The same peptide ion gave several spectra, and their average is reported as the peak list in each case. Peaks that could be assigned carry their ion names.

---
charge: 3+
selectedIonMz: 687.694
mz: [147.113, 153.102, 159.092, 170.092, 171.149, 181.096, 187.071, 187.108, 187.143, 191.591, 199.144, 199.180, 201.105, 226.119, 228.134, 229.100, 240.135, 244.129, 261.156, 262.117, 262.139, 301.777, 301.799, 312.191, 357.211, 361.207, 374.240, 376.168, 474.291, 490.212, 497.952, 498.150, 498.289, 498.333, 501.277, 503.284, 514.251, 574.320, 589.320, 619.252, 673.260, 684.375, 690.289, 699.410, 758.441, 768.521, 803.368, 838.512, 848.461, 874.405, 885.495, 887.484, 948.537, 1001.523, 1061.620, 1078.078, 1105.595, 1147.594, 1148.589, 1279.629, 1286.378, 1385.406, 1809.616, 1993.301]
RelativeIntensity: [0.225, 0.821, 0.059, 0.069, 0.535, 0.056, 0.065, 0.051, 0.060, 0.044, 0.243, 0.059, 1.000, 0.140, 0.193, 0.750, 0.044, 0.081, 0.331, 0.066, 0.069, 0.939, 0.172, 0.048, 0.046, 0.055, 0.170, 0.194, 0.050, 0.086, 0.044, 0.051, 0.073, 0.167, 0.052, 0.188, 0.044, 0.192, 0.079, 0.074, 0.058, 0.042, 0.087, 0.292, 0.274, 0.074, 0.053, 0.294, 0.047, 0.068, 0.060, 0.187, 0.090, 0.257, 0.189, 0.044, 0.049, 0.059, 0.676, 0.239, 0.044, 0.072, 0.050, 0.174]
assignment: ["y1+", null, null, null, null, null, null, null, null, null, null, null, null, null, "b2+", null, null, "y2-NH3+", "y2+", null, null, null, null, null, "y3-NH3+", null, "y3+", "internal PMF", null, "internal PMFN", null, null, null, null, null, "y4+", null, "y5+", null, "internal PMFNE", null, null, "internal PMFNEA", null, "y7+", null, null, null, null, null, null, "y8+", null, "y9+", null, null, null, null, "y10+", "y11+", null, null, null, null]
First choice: NLEKTVPMFNEALAELNK
Conf.: 98%
Molecular formula: C91H149N23O29S
Calculated mass: 2060.0612 Da
Order not shown by the fragments: N1-L2, E3-P7, A12-L13

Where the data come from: Origin (species): Escherichia coli. Fragmentation | HCD.